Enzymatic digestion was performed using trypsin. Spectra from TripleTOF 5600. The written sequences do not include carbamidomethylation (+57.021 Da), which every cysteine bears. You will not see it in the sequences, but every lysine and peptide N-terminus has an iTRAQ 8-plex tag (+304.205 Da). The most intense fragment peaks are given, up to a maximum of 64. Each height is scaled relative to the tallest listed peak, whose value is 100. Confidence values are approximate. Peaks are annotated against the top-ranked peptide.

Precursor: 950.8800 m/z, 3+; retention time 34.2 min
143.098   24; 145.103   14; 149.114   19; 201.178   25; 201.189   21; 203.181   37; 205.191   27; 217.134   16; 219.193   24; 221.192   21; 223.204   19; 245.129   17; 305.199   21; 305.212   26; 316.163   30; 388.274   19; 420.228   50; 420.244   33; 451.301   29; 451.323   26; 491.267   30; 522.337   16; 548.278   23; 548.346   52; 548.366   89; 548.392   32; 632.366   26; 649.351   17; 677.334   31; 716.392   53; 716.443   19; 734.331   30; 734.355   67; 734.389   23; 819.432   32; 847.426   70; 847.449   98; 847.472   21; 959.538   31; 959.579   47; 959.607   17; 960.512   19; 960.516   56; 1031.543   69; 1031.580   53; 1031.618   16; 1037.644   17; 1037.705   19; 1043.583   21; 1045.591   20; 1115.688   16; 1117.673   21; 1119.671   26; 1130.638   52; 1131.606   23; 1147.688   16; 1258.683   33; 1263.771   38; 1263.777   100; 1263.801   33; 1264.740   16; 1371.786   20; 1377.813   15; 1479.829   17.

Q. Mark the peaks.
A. 305.212 cleaved tag | 420.244 b1 | 451.323 y1 | 548.366 y2 | 649.351 a4 | 677.334 b4 | 734.355 b5 | 847.449 b6 | 960.516 b7 | 1031.580 b8 | 1037.705 y4 | 1130.638 b9 | 1258.683 b10 | 1263.777 y6 | 1371.786 b11

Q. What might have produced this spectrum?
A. DAGEGLLAVQITDPEGKPK (prob. 99%)

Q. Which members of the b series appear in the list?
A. b1, b4, b5, b6, b7, b8, b9, b10 and b11.